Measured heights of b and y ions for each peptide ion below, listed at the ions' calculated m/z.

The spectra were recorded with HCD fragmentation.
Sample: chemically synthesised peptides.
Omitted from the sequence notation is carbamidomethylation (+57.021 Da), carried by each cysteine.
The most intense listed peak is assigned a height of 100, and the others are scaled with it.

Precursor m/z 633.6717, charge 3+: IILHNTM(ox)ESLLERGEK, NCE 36
147.113:36(y1) 227.175:64(b2)
366.206:6(y6^2) 422.748:6(y7^2)
466.264:15(y8^2) 477.318:5(b4)
489.278:16(y4) 604.303:5(y10^2)
618.321:52(y5) 654.827:5(y11^2)
692.409:15(b6) 711.848:19(y12^2)
731.405:100(y6) 780.378:36(y13^2)
836.920:32(y14^2) 839.444:5(b7)
844.489:46(y7) 893.462:7(y15^2)
931.521:38(y8) 1055.519:16(b9)
1060.563:20(y9)

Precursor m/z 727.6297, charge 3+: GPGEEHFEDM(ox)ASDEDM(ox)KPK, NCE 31
147.113:24(y1) 155.081:9(b2)
244.166:81(y2) 260.152:13(y4^2)
372.261:16(y3) 382.186:8(y6^2)
439.700:17(y7^2) 483.216:49(y8^2)
499.696:13(b9^2) 518.734:35(y9^2)
519.296:32(y4) 573.214:44(b10^2)
592.252:19(y10^2) 607.247:14(b6)
634.323:41(y5) 649.766:14(y11^2)
754.315:14(b7) 763.365:41(y6)
787.821:11(y13^2) 856.351:26(y14^2)
878.392:91(y7) 883.358:11(b8)
965.424:100(y8) 998.385:49(b9)
1036.462:48(y9)

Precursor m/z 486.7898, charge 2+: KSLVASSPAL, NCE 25
132.102:96(y1) 203.139:7(y2)
216.134:2(b2) 250.166:1(b5^2)
300.192:98(y3) 329.218:4(b3)
337.198:3(b7^2) 385.724:32(b8^2)
387.224:21(y4) 421.243:17(b9^2)
428.287:29(b4) 474.256:5(y5)
499.324:16(b5) 545.293:12(y6)
586.356:12(b6) 644.361:2(y7)
673.388:73(b7) 757.445:1(y8)
770.441:3(b8) 841.478:100(b9)
844.477:1(y9)

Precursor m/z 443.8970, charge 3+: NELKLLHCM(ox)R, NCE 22
175.119:1(y1) 241.596:1(y3^2)
244.093:25(b2) 310.126:10(y4^2)
322.154:1(y2) 356.224:1(b6^2)
357.177:6(b3) 366.668:7(y5^2)
423.210:37(y6^2) 424.753:5(b7^2)
482.185:13(y3) 485.272:1(b4)
487.257:26(y7^2) 504.768:1(b8^2)
543.799:100(y8^2) 598.356:2(b5)
608.320:23(y9^2) 619.244:6(y4)
711.440:2(b6) 732.328:2(y5)
845.412:2(y6)

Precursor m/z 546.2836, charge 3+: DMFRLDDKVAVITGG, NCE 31
133.061:100(y2) 234.108:46(y3)
247.075:13(b2) 347.193:4(y4)
550.244:10(b4) 560.776:14(b9^2)
596.295:33(b10^2) 645.829:45(b11^2)
663.328:6(b5) 695.888:8(y13^2)
702.371:12(b12^2) 778.355:21(b6)
893.382:21(b7) 1021.477:10(b8)
1120.546:8(b9)

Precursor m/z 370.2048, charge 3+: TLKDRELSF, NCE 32
166.086:100(y1) 215.139:18(b2)
253.118:13(y2) 307.685:19(b5^2)
372.206:21(b6^2) 428.748:5(b7^2)
447.738:2(y7^2) 458.261:6(b4)
472.264:3(b8^2) 614.362:30(b5)
651.346:2(y5) 743.405:10(b6)
766.373:5(y6) 856.489:3(b7)
894.468:1(y7)

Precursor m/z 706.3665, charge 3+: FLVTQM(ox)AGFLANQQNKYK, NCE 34
147.113:14(y1) 261.160:100(b2)
310.176:18(y2) 360.228:7(b3)
438.271:8(y3) 461.276:2(b4)
461.741:4(y7^2) 497.259:3(y8^2)
552.314:14(y4) 553.801:6(y9^2)
627.336:3(y10^2) 655.846:10(y11^2)
680.373:9(y5) 691.365:10(y12^2)
736.370:3(b6) 764.882:18(y13^2)
807.407:2(b7) 808.431:11(y6)
828.912:3(y14^2) 864.428:5(b8)
879.436:19(y15^2) 904.462:2(b16^2)
922.474:26(y7) 928.970:11(y16^2)
985.512:2(y17^2) 985.993:2(b17^2)
993.511:42(y8) 1106.595:24(y9)
1253.664:9(y10) 1310.685:24(y11)
1381.722:16(y12) 1528.758:3(y13)

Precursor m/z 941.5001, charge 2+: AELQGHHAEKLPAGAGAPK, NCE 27
244.166:28(y2) 372.224:11(y4)
636.310:13(b6) 668.373:42(y8)
692.378:11(y14^2) 720.889:9(y15^2)
773.369:13(b7) 781.457:10(y9)
784.918:7(y16^2) 819.921:100(b17^2)
841.460:33(y17^2) 844.406:13(b8)
909.552:10(y10) 973.449:15(b9)
1038.594:8(y11) 1101.544:15(b10)
1109.631:16(y12) 1214.628:18(b11)
1246.690:23(y13) 1382.718:8(b13)
1510.776:11(b15) 1638.835:22(b17)

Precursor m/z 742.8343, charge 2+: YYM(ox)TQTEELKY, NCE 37
182.081:12(y1) 310.176:100(y2)
327.134:43(b2) 423.260:21(y3)
474.169:28(b3) 552.303:12(y4)
575.217:4(b4) 681.345:8(y5)
782.393:12(y6) 804.323:1(b6)
910.452:4(y7) 1011.499:14(y8)
1158.535:6(y9) 1321.598:1(y10)